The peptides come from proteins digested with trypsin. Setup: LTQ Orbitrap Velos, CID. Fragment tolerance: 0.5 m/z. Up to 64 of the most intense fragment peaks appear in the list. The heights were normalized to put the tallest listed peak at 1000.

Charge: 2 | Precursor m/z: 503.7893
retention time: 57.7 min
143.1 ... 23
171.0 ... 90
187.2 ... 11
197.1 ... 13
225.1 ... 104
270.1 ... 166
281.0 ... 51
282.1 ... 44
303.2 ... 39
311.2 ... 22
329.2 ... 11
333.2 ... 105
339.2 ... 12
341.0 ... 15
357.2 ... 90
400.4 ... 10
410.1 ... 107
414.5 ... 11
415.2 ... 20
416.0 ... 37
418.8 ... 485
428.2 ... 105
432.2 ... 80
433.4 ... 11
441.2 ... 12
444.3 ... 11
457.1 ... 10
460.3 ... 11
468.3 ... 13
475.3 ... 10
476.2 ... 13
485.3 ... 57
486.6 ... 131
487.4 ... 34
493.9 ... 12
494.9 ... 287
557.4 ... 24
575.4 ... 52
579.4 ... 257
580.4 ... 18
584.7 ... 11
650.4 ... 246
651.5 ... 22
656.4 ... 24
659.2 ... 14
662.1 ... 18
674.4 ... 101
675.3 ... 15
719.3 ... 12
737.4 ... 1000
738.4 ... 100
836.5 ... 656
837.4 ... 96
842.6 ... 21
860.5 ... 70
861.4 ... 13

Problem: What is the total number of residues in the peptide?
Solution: 9 residues long.

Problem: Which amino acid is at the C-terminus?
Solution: Lysine, symbol K.

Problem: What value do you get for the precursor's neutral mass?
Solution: First m/z − 1.00728, then × 2: 1005.564 Da.

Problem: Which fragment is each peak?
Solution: a2 143.1, b2 171.0, b3 270.1, y2 333.2, b4 357.2, y7^2+ 418.8, b5 428.2, y3 432.2, y3 isotope 433.4, prec-18^2+ 494.9, b6-18 557.4, b6 575.4, y4 579.4, y4 isotope 580.4, y5 650.4, y5 isotope 651.5, b7-18 656.4, b7 674.4, b7 isotope 675.3, y6 737.4, y6 isotope 738.4, y7 836.5, y7 isotope 837.4, b8-18 842.6, b8 860.5, b8 isotope 861.4

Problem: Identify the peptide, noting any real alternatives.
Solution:
1) GLVSAFVWK | secure

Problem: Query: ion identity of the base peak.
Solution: At m/z 737.4 the ion is y6, which denotes the last 6 residues (SAFVWK), charge 1+.

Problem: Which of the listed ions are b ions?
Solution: b2, b3, b4, b5, b6, b7 and b8.

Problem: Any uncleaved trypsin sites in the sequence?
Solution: Zero missed sites.

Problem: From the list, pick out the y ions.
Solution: y2, y3, y4, y5, y6 and y7.